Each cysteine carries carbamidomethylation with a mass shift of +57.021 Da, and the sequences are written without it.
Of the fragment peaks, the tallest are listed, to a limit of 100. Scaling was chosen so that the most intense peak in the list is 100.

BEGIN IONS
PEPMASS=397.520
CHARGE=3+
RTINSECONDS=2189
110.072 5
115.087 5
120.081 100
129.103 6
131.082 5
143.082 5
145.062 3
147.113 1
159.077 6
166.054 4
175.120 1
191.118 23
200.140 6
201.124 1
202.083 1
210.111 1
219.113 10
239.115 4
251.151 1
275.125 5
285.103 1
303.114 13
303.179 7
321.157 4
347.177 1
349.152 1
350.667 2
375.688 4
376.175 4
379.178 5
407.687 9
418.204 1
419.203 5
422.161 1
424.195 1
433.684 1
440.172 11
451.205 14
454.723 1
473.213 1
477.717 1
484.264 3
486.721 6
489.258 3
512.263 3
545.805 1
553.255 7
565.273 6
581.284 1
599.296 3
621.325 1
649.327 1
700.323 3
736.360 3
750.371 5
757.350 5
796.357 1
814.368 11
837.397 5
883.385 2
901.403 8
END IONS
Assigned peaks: y1 +M[+15.9949] = 166.05; y2 +H = 303.11; y3 +H = 440.17; y4 +L = 553.26; y5 +F = 700.32; y5(2+) = 350.67; y6 +G = 757.35; y6(2+) = 379.18; y7 +G = 814.37; y7(2+) = 407.69; y8 +S = 901.40; y8(2+) = 451.21; y9(2+) +A = 486.72; b2 +FA = 219.11; y2-64 = 239.12; y2-18 = 285.10; y3-64 = 376.18; y3-18 = 422.16; y4-64 = 489.26; y6-64(2+) = 347.18; y7-64 = 750.37; y7-64(2+) = 375.69; y8-64 = 837.40; y8-18 = 883.39; y8-64(2+) = 419.20; y9-64(2+) = 454.72; y9-18(2+) = 477.72; b6-18 = 473.21; a2 = 191.12; internal AA-28 = 115.09; internal AS-28 = 131.08; internal AA = 143.08; internal SG = 145.06; internal AS = 159.08; internal SGG = 202.08; internal LH = 251.15; internal HH = 275.13; internal SGGF = 349.15; imm H = 110.07; imm F = 120.08
Leading candidate: FAASGGFLHHM[+15.9949]
Chance of being right: 99%
Chemical formula: C54H75N15O14S
Explained intensity: 85%
Bonds covered: 9 of 10
Protein match: Polymerase delta-interacting protein 3 (POLDIP3, Q9BY77)
Residues: 201-211
Neutral mass: 1189.538 Da

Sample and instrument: Source organism: Homo sapiens. Spectra were acquired by HCD fragmentation.